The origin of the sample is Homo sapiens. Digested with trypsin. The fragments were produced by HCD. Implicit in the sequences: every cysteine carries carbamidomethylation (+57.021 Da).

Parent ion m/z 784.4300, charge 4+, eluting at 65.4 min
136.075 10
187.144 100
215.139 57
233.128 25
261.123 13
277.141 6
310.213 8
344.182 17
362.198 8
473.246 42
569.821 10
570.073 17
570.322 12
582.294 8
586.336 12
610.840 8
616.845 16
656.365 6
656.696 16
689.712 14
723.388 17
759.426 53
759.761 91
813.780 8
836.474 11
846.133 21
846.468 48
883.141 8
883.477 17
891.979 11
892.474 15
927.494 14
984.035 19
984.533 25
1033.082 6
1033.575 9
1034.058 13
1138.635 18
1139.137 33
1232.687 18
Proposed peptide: [+42.0106]-GRTLEPYPLVIAGEHNIPWLLHLPGSGR [90%]
Error: +2.7 ppm; Intensity explained: 63%; Backbone bonds with an ion: 12 of 27; Source protein: Gamma-glutamylaminecyclotransferase (GGACT, Q9BVM4); Residues: 34-61
Ion assignments: [(473.246, "y5"), (586.336, "y6"), (723.388, "y7"), (362.198, "y7++"), (836.474, "y8"), (1232.687, "y11"), (616.845, "y11++"), (891.979, "y16++"), (927.494, "y17++"), (984.035, "y18++"), (656.365, "y18+++"), (1033.575, "y19++"), (1138.635, "y21++"), (759.426, "y21+++"), (813.780, "y22+++"), (846.133, "y23+++"), (582.294, "b5-NH3"), (310.213, "int PLV"), (344.182, "int TLE"), (136.075, "immonium Y"), (759.761, "y21+++ isotope"), (846.468, "y23+++ isotope"), (892.474, "y16++ isotope"), (984.533, "y18++ isotope"), (1139.137, "y21++ isotope")]